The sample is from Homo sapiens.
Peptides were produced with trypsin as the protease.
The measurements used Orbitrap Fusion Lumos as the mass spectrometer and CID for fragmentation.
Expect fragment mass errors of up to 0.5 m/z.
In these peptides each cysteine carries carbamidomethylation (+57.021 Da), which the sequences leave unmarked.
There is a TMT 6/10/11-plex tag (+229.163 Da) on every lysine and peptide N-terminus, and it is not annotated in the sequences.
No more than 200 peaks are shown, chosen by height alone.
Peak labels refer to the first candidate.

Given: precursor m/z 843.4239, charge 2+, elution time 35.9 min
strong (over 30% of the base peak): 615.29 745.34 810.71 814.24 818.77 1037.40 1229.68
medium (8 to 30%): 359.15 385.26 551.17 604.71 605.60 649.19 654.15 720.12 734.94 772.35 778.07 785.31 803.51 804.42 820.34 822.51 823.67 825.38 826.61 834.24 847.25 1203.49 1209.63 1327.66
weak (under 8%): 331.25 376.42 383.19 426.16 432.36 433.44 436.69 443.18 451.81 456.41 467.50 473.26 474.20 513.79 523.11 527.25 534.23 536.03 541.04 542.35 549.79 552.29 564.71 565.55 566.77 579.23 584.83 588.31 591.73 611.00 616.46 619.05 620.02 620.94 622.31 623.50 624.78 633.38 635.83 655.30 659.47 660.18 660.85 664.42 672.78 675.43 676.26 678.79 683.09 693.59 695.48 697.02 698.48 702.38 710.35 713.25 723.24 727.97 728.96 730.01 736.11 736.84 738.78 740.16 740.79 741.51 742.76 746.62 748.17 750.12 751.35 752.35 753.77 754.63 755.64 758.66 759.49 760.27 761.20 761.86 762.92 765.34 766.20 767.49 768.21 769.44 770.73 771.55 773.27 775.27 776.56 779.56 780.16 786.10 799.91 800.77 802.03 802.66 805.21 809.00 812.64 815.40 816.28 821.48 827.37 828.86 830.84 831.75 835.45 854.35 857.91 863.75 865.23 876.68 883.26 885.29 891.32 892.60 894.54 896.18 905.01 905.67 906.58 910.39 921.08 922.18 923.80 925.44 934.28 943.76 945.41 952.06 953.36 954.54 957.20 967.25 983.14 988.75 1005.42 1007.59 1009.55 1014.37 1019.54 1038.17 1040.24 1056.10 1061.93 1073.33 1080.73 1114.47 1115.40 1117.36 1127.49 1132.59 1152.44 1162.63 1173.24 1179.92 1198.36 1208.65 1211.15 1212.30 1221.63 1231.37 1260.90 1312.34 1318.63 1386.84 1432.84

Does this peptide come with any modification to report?
Yes (phosphorylation on S11).

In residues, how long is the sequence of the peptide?
Residue count: 14.

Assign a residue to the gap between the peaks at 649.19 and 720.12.
For a gap of 70.93, the match is alanine (A), with residue mass 71.04.

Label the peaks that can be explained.
385.26: y3+ +PLR | 649.19: y5+ +PS(ph) | 720.12: y6+ +A | 945.41: y9+ +PGA | 1327.66: y13+ | 359.15: b1+ +E | 654.15: b4+ +PPT | 1037.40: b9+ | 551.17: y5-H3PO4+ | 622.31: y6-H3PO4+ | 1132.59: y12-H3PO4+ | 1229.68: y13-H3PO4+ | 615.29: y13-H3PO4++ | 820.34: b6-H2O+ | 1019.54: b9-H2O+ | 1203.49: b11-H3PO4+ | 834.24: precursor-H2O++ | 623.50: y6-H3PO4+ M+1 | 821.48: b6-H2O+ M+1

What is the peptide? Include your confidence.
EPPTSPGAAPS(ph)PLR
Assignment confidence: firm, 99%

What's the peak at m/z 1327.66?
m/z 1327.66 is identified as y13+, representing the last 13 residues (PPTSPGAAPSPLR), charge 1+.

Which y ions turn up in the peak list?
y3, y5, y6, y9 and y13.

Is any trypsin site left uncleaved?
No.

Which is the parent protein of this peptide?
T-box transcription factor TBX2 (TBX2, Q13207), residues 332 to 345.